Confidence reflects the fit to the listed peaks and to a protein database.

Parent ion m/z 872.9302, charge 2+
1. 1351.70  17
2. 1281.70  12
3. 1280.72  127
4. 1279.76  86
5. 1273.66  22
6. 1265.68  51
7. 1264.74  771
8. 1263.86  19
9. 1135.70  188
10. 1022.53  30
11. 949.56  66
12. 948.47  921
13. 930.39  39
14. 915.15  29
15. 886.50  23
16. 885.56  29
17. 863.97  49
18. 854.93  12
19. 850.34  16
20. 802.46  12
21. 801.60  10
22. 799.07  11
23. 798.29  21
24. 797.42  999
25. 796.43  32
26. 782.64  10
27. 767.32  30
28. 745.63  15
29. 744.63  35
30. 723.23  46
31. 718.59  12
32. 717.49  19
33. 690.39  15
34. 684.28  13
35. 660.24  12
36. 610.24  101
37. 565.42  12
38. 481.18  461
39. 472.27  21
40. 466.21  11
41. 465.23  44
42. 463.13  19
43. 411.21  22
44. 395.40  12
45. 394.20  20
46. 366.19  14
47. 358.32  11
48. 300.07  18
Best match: [TMT6plex]-QNPDIPQLEPSDY, very high, 99%
PTMs: a TMT 6/10/11-plex tag on the N-terminus; Explained intensity: 83%; Bonds covered: 5 of 12; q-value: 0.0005; Organism: Rattus norvegicus; Order not shown by the fragments: Q1-N2, P3-I5, P6-Q7, P10-Y13
Ion assignments:
mz,ion
481.18,y4+
610.24,y5+
723.23,y6+
948.47,y8+
1273.66,y11+
472.27,b2+
797.42,b5+
1022.53,b7+
1135.70,b8+
1264.74,b9+
930.39,y8-H2O+
863.97,precursor-H2O++
798.29,b5+ isotope
949.56,y8+ isotope
1265.68,b9+ isotope

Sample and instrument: Sample: Rattus norvegicus. The sample: strain: Han Wistar (RjHan:WI); time: 12 weeks on diet; diet: CDAA and CSAA animals mixed in one TMT plex. The peptides come from proteins digested with trypsin. The instrument in this experiment was Orbitrap Fusion Lumos; ions were fragmented by CID. Fragment masses are of low resolution, good to about 0.5 m/z.